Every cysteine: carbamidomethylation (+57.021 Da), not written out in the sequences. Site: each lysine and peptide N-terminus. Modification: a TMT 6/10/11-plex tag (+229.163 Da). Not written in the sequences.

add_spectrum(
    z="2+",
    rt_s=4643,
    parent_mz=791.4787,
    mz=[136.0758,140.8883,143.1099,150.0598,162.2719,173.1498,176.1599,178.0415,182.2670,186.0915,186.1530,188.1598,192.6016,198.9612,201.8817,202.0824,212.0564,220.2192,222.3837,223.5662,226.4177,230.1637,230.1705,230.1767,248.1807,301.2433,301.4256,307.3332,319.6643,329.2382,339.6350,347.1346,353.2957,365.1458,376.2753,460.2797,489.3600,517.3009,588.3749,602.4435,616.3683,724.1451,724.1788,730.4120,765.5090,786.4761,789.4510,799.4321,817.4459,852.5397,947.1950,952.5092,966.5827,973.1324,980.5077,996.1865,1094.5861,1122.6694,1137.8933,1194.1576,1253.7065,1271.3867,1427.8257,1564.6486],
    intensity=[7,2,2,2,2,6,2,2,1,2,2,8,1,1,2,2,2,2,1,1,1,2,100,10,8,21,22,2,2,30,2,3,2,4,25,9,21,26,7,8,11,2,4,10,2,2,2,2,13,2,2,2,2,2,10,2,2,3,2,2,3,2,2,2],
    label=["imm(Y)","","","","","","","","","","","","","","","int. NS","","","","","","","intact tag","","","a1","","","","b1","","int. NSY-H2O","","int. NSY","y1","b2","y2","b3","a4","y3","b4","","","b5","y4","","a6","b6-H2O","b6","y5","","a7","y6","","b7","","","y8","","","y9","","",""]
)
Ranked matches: {"VMGVNSYILK": "99%"}
Mods: only the fixed ones | Formula: C67[13C]8H126N14[15N]2O18S | Backbone bonds with an ion: 9 of 9 | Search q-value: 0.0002 | Protein: Ubiquinol-cytochrome c reductase complex assembly factor 1 (Uqcc1, Q9CWU6) | Precursor neutral mass: 1580.943 Da | Stretches of unproven order: none

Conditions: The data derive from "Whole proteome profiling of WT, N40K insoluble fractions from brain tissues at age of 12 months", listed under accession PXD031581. Organism(s): Mus musculus. Peptides were produced with trypsin as the protease. The peptide ions were fragmented by HCD; the mass spectrometer was Q Exactive HF.